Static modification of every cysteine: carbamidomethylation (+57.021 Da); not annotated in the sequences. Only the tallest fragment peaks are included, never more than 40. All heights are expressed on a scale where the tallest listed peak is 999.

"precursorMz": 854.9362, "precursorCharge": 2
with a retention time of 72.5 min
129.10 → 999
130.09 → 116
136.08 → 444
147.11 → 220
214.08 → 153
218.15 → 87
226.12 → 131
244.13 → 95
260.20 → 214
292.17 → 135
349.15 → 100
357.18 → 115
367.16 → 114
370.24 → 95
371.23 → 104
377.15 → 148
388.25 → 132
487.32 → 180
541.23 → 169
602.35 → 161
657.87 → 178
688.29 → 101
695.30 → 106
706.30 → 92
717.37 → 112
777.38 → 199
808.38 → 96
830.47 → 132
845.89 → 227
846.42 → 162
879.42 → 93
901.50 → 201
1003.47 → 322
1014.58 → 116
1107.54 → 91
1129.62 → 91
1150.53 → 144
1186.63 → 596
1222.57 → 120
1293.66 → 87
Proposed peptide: GSSYKGDIALDDVQLK (confidence 90%)
Modifications: none
Error: -5.9 ppm
Matched intensity: 74%
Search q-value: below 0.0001
From protein: Uncharacterized protein (NEMVEDRAFT_v1g198667, A7RL30)
Protein positions: 1536-1551
Species: Nematostella vectensis
Precursor neutral mass: 1707.858 Da
Matched peaks:
129.10 → 999 y1-H2O
130.09 → 116 y1-NH3
136.08 → 444 imm(Y)
147.11 → 220 y1
214.08 → 153 b3-H2O
218.15 → 87 ?
226.12 → 131 ?
244.13 → 95 ?
260.20 → 214 y2
292.17 → 135 int. YK
349.15 → 100 ?
357.18 → 115 int. GDIA
367.16 → 114 ?
370.24 → 95 y3-H2O
371.23 → 104 y3-NH3
377.15 → 148 b4-H2O
388.25 → 132 y3
487.32 → 180 y4
541.23 → 169 ?
602.35 → 161 y5
657.87 → 178 y12 2+
688.29 → 101 ?
695.30 → 106 b7
706.30 → 92 ?
717.37 → 112 y6
777.38 → 199 ?
808.38 → 96 b8
830.47 → 132 y7
845.89 → 227 ?
846.42 → 162 p-NH3 2+
879.42 → 93 b9
901.50 → 201 y8
1003.47 → 322 ?
1014.58 → 116 y9
1107.54 → 91 b11
1129.62 → 91 y10
1150.53 → 144 ?
1186.63 → 596 y11
1222.57 → 120 b12
1293.66 → 87 ?

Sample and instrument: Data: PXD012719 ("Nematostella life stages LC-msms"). Species sampled: Nematostella vectensis. The sample was digested using trypsin. Mass spectrometer: Q Exactive. Fragmentation method: HCD.